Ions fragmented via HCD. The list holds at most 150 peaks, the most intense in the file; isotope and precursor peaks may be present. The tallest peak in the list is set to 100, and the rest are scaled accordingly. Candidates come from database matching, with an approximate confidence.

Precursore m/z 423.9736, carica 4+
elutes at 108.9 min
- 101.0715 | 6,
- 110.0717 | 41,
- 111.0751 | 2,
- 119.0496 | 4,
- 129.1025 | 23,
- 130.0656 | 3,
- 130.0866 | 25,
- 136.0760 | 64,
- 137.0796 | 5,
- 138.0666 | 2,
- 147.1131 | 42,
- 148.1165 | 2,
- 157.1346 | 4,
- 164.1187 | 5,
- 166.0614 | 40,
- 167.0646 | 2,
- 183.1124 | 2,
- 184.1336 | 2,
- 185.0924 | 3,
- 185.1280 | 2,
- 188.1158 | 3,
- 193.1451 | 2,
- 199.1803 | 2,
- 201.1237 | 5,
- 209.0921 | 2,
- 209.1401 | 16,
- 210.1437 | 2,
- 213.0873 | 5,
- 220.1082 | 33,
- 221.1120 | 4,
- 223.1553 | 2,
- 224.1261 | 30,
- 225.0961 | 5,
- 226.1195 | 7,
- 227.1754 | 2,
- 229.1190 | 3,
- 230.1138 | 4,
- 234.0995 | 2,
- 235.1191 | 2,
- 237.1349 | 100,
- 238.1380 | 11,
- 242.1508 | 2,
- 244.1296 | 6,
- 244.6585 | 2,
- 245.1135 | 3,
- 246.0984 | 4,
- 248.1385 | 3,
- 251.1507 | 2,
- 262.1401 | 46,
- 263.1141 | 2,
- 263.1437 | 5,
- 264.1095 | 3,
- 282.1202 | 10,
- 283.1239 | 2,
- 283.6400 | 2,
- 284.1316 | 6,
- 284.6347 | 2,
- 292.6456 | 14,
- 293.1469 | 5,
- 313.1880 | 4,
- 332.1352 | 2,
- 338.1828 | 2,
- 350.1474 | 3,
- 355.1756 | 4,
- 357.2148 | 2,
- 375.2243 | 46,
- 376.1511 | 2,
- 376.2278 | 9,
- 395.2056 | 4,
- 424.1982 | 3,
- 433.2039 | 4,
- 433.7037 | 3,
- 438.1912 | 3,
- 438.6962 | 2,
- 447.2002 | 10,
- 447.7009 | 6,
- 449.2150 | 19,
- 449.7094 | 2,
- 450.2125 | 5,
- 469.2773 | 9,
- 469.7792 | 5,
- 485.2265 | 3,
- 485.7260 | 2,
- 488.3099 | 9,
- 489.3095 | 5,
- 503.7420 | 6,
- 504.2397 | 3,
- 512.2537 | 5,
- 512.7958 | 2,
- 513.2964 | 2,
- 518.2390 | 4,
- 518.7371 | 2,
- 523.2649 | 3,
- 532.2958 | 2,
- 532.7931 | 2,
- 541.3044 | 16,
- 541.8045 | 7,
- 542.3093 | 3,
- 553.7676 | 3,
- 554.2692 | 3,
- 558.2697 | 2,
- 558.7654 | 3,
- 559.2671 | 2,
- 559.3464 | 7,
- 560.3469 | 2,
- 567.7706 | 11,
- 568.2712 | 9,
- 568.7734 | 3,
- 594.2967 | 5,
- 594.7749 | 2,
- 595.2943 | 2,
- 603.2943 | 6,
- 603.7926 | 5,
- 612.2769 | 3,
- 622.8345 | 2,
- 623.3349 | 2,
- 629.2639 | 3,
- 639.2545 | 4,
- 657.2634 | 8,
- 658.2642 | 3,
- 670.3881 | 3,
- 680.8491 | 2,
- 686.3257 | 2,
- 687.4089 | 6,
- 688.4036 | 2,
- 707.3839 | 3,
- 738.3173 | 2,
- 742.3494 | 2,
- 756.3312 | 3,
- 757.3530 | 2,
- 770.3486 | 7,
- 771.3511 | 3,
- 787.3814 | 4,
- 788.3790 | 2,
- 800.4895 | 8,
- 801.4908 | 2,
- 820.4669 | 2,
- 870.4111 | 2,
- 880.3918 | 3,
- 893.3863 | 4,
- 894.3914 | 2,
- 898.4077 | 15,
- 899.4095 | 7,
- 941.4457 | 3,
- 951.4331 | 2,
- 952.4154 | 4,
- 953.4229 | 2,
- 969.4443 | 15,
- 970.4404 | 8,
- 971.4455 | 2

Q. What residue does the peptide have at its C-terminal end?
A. K, that is, lysine.

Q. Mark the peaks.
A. y(1) 147.11 | y(2) 262.14 | y(3) 375.22 | y(3)^2 188.12 | y(4) 488.31 | y(4)^2 244.66 | y(5) 559.35 | y(6) 687.41 | y(7) 800.49 | y(8)^2 469.28 | y(8)^3 313.19 | y(9)^2 512.80 | y(10)^2 541.30 | y(11)^2 622.83 | b(2) 237.13 | b(4) 449.22 | b(5) 612.28 | b(7) 756.33 | b(8) 893.39 | b(8)^2 447.20 | b(9)^2 503.74 | b(10)^2 567.77 | b(11)^2 603.29 | y(1)-18 129.10 | y(1)-17 130.09 | y(2)-18 244.13 | y(2)-17 245.11 | y(3)-18 357.21 | y(10)-18^2 532.30 | y(10)-17^2 532.79 | b(7)-18 738.32 | b(8)-18^2 438.19 | b(10)-18^2 558.77 | b(11)-17^2 594.77 | a(2) 209.14 | AL-28 internal 157.13 | PD-28 internal 185.09 | AL internal 185.13 | LL-28 internal 199.18 | LD-28 internal 201.12 | PD internal 213.09 | HI-28 internal 223.16 | LL internal 227.18 | LD internal 229.12 | HP internal 235.12 | IQ internal 242.15 | HI internal 251.15 | GSH-18 internal 264.11 | GSH internal 282.12 | SHI internal 338.18 | HPD internal 350.15 | PDY internal 376.15 | GSHI internal 395.21 | PDYGSH internal 657.26 | immonium Q 101.07 | immonium H 110.07 | immonium Y 136.08 | immonium H+i 111.08 | immonium Y+i 137.08 | y(1)+i 148.12 | a(2)+i 210.14 | b(2)+i 238.14 | y(2)+i 263.14 | GSH internal+i 283.12 | y(3)+i 376.23 | b(8)-18^2+i 438.70 | b(8)^2+i 447.70 | y(8)^2+i 469.78 | y(4)+i 489.31 | b(9)^2+i 504.24 | y(9)^2+i 513.30 | y(10)^2+i 541.80 | y(10)^2+2i 542.31 | b(10)-18^2+i 559.27 | y(5)+i 560.35 | b(10)^2+i 568.27 | b(10)^2+2i 568.77 | b(11)^2+i 603.79 | y(11)^2+i 623.33 | PDYGSH internal+i 658.26 | y(7)+i 801.49 | b(8)+i 894.39

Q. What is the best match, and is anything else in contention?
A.
1. VHPDYGSHIQALLDK 99%